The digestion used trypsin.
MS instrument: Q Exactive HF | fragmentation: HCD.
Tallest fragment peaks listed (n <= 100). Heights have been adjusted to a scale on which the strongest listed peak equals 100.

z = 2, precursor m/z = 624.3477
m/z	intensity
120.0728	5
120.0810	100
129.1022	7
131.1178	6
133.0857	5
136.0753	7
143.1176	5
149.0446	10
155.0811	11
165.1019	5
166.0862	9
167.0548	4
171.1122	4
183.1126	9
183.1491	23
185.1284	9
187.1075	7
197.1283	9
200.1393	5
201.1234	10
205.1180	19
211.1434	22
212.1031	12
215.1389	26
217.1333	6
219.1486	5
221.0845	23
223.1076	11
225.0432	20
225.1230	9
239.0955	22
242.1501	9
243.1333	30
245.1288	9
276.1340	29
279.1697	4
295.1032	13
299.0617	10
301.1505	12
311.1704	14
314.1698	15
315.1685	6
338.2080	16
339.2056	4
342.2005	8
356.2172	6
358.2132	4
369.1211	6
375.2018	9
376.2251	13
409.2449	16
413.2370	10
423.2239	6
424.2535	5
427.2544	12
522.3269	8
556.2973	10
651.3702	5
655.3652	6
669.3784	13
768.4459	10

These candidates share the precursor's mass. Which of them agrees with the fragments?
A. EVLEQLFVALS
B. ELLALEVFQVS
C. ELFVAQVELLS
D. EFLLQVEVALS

Result: B, ELLALEVFQVS.

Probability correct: 0.99
Interpreted peaks:
* 120.0810 = immonium F
* 187.1075 = y2-H2O
* 205.1180 = y2
* 215.1389 = a2
* 225.1230 = b2-H2O
* 243.1333 = b2
* 314.1698 = int(ALE)
* 315.1685 = y3-H2O
* 338.2080 = b3-H2O
* 342.2005 = int(LEV)
* 356.2172 = b3
* 375.2018 = int(VFQ)
* 409.2449 = b4-H2O
* 413.2370 = int(ALEV)
* 427.2544 = b4
* 522.3269 = b5-H2O
* 651.3702 = b6-H2O
* 669.3784 = b6
* 768.4459 = b7